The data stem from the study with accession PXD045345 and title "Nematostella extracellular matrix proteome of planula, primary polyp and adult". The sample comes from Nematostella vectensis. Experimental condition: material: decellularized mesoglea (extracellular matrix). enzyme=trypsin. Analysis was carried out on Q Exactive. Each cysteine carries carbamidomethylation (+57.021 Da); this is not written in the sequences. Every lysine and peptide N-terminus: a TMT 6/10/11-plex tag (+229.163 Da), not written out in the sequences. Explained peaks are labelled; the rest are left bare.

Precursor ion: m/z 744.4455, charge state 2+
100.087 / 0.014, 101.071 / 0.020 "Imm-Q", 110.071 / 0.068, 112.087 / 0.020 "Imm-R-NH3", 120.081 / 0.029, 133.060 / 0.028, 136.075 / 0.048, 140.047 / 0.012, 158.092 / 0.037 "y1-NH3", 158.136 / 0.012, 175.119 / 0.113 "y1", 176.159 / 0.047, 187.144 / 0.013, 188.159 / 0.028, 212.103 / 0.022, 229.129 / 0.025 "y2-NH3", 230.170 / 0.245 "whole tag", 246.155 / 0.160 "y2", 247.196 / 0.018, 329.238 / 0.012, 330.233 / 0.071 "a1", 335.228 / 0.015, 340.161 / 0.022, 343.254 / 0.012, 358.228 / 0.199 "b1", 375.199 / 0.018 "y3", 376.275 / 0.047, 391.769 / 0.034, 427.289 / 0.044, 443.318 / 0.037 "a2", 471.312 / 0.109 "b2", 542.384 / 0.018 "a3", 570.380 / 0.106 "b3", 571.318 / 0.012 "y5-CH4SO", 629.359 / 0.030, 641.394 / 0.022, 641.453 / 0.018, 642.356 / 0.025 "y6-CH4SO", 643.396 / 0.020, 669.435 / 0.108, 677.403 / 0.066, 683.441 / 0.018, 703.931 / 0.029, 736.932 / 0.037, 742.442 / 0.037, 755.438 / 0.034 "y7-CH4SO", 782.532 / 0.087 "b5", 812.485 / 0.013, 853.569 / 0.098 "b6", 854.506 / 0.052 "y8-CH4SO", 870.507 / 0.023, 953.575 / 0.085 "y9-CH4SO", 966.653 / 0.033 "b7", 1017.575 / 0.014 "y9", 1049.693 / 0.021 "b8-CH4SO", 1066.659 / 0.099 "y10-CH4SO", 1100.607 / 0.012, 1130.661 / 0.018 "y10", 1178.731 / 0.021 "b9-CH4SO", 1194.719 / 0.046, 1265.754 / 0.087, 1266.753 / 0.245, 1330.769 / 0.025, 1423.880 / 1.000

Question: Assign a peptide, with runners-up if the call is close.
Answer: QIVVLALM(ox)EAR
Estimated confidence: firm, 99%

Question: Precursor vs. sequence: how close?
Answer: Theory gives m/z 744.4445; the error is then +1.4 ppm.

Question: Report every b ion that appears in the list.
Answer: b1, b2, b3, b5, b6 and b7.